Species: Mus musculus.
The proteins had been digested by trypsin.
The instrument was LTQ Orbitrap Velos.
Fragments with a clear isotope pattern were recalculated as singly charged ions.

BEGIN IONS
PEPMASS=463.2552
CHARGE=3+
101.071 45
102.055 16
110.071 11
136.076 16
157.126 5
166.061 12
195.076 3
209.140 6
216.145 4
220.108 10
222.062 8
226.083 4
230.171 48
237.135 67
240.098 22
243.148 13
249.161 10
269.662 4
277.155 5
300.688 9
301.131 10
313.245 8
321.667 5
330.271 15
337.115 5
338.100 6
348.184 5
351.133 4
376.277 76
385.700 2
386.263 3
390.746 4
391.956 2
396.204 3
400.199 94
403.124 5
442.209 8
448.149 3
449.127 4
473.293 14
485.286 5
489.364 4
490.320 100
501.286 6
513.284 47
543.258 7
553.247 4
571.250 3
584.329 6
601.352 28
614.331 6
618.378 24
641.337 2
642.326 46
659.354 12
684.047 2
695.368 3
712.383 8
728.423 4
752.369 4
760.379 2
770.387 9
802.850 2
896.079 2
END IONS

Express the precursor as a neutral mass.
Computed: 1386.744 Da. Method: (m/z − 1.00728) × 3.

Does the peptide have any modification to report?
Yes, the following: a TMT 6/10/11-plex tag on K9.

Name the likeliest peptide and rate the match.
VHYLEQQNK(+229.16)
How sure: confident, 99%

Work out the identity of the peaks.
y1 = 376.277, y2 = 490.320, y3 = 618.378, b2 = 237.135, b3 = 400.199, b4 = 513.284, b5 = 642.326, b5²⁺ = 321.667, b6 = 770.387, b6²⁺ = 385.700, y2-NH3 = 473.293, y3-NH3 = 601.352, y4-H2O = 728.423, b6-H2O = 752.369, a2 = 209.140, a4 = 485.286, a5 = 614.331, int YL-CO = 249.161, int YL = 277.155, int HY = 301.131, int HYLE = 543.258, imm Q = 101.071, imm E = 102.055, imm H = 110.071, imm Y = 136.076, whole tag = 230.171

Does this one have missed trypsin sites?
Count: 0.

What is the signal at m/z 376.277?
m/z 376.277 = y1; the last residue (K), charge 1+.